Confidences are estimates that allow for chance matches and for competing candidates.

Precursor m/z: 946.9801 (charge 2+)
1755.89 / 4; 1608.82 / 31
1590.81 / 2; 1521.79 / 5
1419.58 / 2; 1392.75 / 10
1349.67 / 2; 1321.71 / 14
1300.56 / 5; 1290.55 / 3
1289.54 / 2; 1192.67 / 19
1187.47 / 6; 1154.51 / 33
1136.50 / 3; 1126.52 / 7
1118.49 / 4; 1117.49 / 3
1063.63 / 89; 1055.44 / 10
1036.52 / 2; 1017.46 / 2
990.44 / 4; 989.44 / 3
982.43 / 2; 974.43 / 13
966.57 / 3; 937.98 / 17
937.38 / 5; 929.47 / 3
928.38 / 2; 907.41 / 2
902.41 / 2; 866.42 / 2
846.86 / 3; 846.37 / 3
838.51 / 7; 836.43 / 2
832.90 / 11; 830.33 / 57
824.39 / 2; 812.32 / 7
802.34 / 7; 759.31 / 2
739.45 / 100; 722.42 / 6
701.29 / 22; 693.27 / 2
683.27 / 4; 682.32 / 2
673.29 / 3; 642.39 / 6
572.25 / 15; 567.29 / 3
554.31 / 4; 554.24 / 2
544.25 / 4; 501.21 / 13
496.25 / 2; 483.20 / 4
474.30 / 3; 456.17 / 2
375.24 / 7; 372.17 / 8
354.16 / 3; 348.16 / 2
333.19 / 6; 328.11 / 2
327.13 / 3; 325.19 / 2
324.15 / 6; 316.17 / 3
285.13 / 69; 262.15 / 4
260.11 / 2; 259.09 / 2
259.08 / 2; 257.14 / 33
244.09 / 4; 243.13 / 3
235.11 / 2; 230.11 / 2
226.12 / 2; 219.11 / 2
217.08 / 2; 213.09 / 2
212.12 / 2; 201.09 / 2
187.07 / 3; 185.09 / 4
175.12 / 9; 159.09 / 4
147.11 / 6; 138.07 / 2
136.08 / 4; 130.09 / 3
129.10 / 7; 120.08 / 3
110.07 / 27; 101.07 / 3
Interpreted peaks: 175.12 -> y1; 262.15 -> y2; 375.24 -> y3; 474.30 -> y4; 642.39 -> y6; 739.45 -> y7; 838.51 -> y8; 966.57 -> y9; 1063.63 -> y10; 1192.67 -> y11; 1321.71 -> y12; 1392.75 -> y13; 1521.79 -> y14; 1608.82 -> y15; 1755.89 -> y16; 285.13 -> b2; 372.17 -> b3; 501.21 -> b4; 572.25 -> b5; 701.29 -> b6; 830.33 -> b7; 1055.44 -> b9; 1154.51 -> b10; 722.42 -> y7-NH3; 1590.81 -> y15-H2O; 354.16 -> b3-H2O; 483.20 -> b4-H2O; 554.24 -> b5-H2O; 812.32 -> b7-H2O; 1136.50 -> b10-H2O; 257.14 -> a2; 544.25 -> a5; 673.29 -> a6; 802.34 -> a7; 1126.52 -> a10; 937.98 -> precursor-H2O^2; 201.09 -> int EA; 217.08 -> int SE; 226.12 -> int PQ; 235.11 -> int FS; 259.09 -> int EE; 325.19 -> int PQV; 101.07 -> immonium Q; 110.07 -> immonium H; 120.08 -> immonium F
Best match: HFSEAEEPQVPPAVLSR
Probability correct: 99%
PTMs: none
Chemical formula: C84H129N23O27
Matched intensity: 78%
Protein match: Protein phosphatase 1 regulatory subunit 3G (PPP1R3G, B7ZBB8)
Residues: 147-163
Organism: Homo sapiens
Observed mass: 1891.946 Da

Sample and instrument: The analysed material came from Homo sapiens. Sample conditions: material: bladder tissue; method: LC-MS/MS, Q Exactive HF. Enzyme: trypsin. Fragmentation = HCD.